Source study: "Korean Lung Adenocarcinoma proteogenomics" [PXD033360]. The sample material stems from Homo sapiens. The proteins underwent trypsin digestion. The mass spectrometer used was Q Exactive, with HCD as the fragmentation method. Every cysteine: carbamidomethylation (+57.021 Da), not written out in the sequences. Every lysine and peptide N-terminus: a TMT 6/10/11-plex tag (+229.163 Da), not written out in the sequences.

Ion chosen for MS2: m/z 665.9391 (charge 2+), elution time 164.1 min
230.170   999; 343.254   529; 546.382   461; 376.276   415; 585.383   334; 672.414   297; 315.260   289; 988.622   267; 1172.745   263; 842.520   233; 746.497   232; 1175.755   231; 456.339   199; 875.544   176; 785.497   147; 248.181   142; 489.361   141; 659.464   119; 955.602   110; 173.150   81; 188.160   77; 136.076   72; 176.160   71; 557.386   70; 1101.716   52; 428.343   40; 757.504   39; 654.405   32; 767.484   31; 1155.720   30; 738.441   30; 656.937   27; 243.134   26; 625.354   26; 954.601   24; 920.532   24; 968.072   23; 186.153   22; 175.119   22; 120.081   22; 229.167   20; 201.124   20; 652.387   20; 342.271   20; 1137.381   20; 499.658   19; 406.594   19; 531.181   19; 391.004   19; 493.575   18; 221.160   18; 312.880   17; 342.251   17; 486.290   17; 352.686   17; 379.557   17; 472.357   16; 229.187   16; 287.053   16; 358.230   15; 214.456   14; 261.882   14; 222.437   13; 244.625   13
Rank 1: LLQ(+0.98)SLGLK, confident, 99%
Modified residues: deamidation on Q3; Calculated mass: 1329.8637 Da; Precursor mass error: -0.1 ppm; Source protein: Major vault protein (MVP, Q14764); Organism: Homo sapiens
Peak identities:
230.170   999 tag ion; 343.254   529 b1; 546.382   461 y3; 376.276   415 y1; 585.383   334 b3; 672.414   297 b4; 315.260   289 a1; 988.622   267 y7; 1172.745   263 unassigned; 842.520   233 b6; 746.497   232 y5; 1175.755   231 unassigned; 456.339   199 b2; 875.544   176 y6; 785.497   147 b5; 248.181   142 unassigned; 489.361   141 y2; 659.464   119 y4; 955.602   110 b7; 173.150   81 unassigned; 188.160   77 unassigned; 136.076   72 unassigned; 176.160   71 unassigned; 557.386   70 a3; 1101.716   52 unassigned; 428.343   40 a2; 757.504   39 a5; 654.405   32 b4-H2O; 767.484   31 b5-H2O; 1155.720   30 unassigned; 738.441   30 unassigned; 656.937   27 p-H2O 2+; 243.134   26 internal LQ(+0.98); 625.354   26 unassigned; 954.601   24 unassigned; 920.532   24 unassigned; 968.072   23 unassigned; 186.153   22 unassigned; 175.119   22 unassigned; 120.081   22 unassigned; 229.167   20 unassigned; 201.124   20 internal SL; 652.387   20 unassigned; 342.271   20 unassigned; 1137.381   20 unassigned; 499.658   19 unassigned; 406.594   19 unassigned; 531.181   19 unassigned; 391.004   19 unassigned; 493.575   18 unassigned; 221.160   18 unassigned; 312.880   17 unassigned; 342.251   17 unassigned; 486.290   17 unassigned; 352.686   17 unassigned; 379.557   17 unassigned; 472.357   16 unassigned; 229.187   16 unassigned; 287.053   16 unassigned; 358.230   15 unassigned; 214.456   14 unassigned; 261.882   14 unassigned; 222.437   13 unassigned; 244.625   13 unassigned